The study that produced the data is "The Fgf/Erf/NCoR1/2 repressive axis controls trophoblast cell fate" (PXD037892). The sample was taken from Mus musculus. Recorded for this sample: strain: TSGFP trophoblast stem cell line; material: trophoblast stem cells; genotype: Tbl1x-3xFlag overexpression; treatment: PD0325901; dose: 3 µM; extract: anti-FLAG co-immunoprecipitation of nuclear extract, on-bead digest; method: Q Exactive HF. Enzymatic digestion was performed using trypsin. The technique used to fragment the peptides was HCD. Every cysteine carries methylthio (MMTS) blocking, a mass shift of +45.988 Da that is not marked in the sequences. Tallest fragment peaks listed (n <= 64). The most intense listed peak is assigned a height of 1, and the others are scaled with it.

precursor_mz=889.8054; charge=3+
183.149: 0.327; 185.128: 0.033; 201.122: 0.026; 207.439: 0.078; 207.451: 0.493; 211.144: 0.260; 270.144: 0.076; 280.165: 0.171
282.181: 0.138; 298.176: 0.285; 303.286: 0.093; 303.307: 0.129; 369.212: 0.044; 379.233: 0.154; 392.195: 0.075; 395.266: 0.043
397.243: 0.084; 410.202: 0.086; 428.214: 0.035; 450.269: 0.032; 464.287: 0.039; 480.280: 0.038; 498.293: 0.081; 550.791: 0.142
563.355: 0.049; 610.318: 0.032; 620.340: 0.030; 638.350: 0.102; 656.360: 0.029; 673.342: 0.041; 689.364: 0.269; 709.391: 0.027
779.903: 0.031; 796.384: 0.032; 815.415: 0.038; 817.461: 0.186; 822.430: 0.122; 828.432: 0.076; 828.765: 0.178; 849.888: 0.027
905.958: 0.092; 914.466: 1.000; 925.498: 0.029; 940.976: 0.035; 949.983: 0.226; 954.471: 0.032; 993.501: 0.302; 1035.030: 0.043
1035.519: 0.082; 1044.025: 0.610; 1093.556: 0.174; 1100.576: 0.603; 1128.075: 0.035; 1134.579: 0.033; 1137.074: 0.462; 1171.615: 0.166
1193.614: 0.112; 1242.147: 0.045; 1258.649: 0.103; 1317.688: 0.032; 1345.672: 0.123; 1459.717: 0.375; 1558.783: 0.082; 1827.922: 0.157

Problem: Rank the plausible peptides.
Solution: ALPLSVTSAPTAVNSSAPADKPLSNMK (confidence 99%)

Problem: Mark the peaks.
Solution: y3 392.20, y6 689.36, y7 817.46, y10 1100.58, y10(2+) 550.79, y11 1171.62, y12 1258.65, y13 1345.67, y13(2+) 673.34, y14 1459.72, y15 1558.78, y15(2+) 779.90, y16(2+) 815.42, y18 1827.92, y18(2+) 914.47, y19(2+) 949.98, y20(2+) 993.50, y21(2+) 1044.03, y22(2+) 1093.56, y23(2+) 1137.07, y24(2+) 1193.61, y25(2+) 1242.15, y25(3+) 828.43, b2 185.13, b3 282.18, b4 395.27, y18-NH3(2+) 905.96, y19-H2O(2+) 940.98, y21-NH3(2+) 1035.52, y23-H2O(2+) 1128.08, b5-H2O 464.29, b6-H2O 563.36, LP-CO internal 183.15, LS internal 201.12, LP internal 211.14, APT internal 270.14, PLS-H2O internal 280.17, PLS internal 298.18, PTAV internal 369.21, PLSV internal 397.24, PLSVT internal 498.29, y25(3+) 13C 828.77